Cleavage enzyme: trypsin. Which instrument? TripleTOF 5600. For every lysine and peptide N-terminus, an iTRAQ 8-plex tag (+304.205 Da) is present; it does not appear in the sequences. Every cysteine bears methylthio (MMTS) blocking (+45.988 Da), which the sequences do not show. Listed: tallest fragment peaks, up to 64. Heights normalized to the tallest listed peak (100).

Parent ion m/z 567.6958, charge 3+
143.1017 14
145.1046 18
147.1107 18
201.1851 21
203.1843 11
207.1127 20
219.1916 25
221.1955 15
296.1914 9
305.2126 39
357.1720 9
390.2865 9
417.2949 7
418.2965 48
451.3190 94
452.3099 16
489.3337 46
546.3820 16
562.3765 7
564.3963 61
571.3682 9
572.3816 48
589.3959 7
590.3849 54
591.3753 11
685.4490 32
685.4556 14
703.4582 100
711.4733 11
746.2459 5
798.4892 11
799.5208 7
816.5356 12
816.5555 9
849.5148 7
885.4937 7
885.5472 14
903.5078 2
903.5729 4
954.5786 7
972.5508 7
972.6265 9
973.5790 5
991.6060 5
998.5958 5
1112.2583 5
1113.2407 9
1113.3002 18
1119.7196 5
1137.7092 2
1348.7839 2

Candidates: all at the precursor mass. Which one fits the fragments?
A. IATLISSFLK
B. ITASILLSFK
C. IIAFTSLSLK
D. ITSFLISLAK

IATLISSFLK, labeled A.

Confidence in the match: confident
Explained peaks: 451.3190 [y1]; 564.3963 [y2]; 711.4733 [y3]; 798.4892 [y4]; 885.5472 [y5]; 418.2965 [b1]; 489.3337 [b2]; 590.3849 [b3]; 703.4582 [b4]; 816.5555 [b5]; 903.5729 [b6]; 572.3816 [b3-H2O]; 685.4556 [b4-H2O]; 562.3765 [a3]; 305.2126 [cleaved tag]